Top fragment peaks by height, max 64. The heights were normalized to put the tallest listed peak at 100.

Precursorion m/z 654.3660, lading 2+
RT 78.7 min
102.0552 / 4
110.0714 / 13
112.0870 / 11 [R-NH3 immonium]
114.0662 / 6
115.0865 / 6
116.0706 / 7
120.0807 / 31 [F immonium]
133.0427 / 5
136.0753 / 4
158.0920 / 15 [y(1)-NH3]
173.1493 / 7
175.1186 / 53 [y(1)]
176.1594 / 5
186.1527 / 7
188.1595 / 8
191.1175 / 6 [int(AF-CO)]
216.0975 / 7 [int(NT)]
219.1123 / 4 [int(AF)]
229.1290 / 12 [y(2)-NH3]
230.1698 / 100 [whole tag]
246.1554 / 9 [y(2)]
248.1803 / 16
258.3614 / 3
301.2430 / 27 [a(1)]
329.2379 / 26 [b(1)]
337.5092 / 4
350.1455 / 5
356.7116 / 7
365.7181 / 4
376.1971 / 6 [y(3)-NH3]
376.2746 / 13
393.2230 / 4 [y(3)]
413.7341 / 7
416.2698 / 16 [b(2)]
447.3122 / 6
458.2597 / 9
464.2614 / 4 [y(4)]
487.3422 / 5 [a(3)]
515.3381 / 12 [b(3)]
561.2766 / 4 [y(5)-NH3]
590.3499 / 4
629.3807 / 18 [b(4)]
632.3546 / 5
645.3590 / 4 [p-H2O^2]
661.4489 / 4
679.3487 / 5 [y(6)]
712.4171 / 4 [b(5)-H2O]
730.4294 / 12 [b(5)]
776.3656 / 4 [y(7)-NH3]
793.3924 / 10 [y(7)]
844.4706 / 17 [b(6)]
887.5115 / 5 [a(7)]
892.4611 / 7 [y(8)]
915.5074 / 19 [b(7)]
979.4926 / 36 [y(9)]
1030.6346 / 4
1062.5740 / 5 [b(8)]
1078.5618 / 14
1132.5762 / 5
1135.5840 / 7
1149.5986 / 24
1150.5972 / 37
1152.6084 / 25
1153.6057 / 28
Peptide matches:
- [+229.1629]-VSVNTNAFAR, probability 0.99
PTMs: a TMT 6/10/11-plex tag on the N-terminus; Calculated monoisotopic mass: 1306.7196 Da; Mass error: -1.7 ppm; Matched intensity: 63%; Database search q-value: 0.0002; Source protein: Matrix remodeling-associated protein 8 (Mxra8, Q9DBV4); Residues: 242-251; Species: Mus musculus; Order taken from the database: none

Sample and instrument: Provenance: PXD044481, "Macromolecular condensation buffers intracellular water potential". Species of origin: Mus musculus. Proteins were cut into peptides with trypsin. Mass spectrometer Q Exactive, fragmentation HCD.